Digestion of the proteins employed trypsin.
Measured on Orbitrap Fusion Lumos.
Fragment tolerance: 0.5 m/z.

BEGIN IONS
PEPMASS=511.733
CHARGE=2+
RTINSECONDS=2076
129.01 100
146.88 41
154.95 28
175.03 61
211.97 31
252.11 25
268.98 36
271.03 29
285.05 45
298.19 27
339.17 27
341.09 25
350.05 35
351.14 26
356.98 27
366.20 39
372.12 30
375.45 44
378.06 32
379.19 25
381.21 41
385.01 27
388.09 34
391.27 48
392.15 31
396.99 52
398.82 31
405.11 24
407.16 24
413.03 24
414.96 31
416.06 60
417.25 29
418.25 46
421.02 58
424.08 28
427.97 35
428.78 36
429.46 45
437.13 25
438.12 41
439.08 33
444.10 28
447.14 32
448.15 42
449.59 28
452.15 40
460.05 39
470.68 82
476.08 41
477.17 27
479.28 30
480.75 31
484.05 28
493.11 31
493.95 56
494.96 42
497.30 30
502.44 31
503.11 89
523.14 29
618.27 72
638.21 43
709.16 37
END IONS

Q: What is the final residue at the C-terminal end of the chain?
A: The residue is arginine (R).

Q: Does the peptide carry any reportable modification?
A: Yes, modified as follows: oxidation on M3.

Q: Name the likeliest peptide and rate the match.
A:
1) QEM[+15.9949]DSLQR: 0.95

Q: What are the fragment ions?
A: 175.03 is y1; 416.06 is y3; 252.11 is y4^2; 618.27 is y5; 405.11 is b3; 285.05 is y2-H2O; 502.44 is p-H2O^2

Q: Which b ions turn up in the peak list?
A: b3.